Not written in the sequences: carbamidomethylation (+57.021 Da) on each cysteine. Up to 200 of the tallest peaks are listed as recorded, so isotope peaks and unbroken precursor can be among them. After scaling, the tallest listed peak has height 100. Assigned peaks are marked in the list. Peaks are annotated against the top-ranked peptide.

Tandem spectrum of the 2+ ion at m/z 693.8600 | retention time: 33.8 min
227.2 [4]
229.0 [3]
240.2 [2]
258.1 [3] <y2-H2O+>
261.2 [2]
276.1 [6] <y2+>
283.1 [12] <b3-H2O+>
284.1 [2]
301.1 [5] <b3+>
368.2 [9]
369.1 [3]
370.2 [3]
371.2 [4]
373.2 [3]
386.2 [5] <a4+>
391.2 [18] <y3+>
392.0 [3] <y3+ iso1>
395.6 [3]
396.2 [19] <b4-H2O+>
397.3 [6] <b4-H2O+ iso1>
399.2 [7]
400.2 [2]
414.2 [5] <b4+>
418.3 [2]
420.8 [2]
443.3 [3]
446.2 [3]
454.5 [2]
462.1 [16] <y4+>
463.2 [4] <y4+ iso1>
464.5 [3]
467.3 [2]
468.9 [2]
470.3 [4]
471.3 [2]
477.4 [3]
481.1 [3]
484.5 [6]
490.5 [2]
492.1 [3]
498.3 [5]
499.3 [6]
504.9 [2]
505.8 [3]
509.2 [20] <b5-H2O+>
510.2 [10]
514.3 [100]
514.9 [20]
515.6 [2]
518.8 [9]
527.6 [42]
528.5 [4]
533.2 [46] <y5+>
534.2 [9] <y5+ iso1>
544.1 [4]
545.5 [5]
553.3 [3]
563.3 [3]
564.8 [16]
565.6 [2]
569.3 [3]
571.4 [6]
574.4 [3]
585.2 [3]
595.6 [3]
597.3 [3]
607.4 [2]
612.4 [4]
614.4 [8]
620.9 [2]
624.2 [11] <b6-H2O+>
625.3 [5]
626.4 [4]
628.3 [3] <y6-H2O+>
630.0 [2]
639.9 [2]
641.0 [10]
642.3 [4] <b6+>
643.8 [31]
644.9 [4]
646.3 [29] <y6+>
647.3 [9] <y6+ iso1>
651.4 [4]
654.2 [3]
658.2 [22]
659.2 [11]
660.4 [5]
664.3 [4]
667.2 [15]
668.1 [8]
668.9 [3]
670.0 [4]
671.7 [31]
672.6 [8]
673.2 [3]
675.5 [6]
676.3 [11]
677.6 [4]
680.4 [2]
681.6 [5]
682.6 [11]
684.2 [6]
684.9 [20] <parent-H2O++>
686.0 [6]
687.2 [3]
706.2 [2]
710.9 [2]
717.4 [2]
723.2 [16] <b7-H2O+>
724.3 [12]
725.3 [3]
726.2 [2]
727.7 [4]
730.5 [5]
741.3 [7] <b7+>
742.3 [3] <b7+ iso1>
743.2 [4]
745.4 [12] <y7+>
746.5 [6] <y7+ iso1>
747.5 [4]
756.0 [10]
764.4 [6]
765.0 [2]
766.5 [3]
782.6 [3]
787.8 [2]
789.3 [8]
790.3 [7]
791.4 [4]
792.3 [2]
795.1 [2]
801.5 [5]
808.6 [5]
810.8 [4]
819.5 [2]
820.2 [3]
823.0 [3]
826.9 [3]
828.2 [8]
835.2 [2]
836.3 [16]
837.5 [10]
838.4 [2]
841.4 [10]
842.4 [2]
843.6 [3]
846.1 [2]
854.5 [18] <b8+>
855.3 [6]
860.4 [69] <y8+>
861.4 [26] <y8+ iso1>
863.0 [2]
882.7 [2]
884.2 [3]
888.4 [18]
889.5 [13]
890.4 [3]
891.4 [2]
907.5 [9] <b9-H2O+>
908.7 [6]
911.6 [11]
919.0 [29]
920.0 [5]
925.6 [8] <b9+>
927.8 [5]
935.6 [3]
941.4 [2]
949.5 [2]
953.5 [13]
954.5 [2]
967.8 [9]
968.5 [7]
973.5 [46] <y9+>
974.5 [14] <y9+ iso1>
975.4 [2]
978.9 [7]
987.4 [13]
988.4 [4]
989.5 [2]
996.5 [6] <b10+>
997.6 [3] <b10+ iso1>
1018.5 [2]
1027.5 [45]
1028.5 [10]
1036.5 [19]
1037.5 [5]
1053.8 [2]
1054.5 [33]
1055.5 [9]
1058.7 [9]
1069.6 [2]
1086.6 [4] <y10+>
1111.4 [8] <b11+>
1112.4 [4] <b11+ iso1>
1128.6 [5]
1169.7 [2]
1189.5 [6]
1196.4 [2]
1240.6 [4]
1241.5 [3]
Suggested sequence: EGNLLDVIAADEK, probability 0.99
Mods: none
Chemical formula: C59H99N15O23
Precursor error: +1.2 ppm
Intensity explained: 32%
Cleavages seen: 9 of 12
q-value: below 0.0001
From protein: Ribosomal protein L11 methyltransferase (prmA, A0AAC9QV57)
Location: 230-242
Protein's organism: Eubacterium limosum

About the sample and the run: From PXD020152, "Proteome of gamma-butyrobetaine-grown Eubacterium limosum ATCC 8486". Biological source: Eubacterium limosum. Sample conditions: strain: ATCC 8486; genome: CP019962.1; material: cells; treatment: gamma-butyrobetaine as growth substrate; dose: 50 mM; medium: defined anaerobic low salt medium. Proteins were subjected to digestion with trypsin. Source instrument: Orbitrap Fusion. Fragment m/z values are accurate only to about 0.5.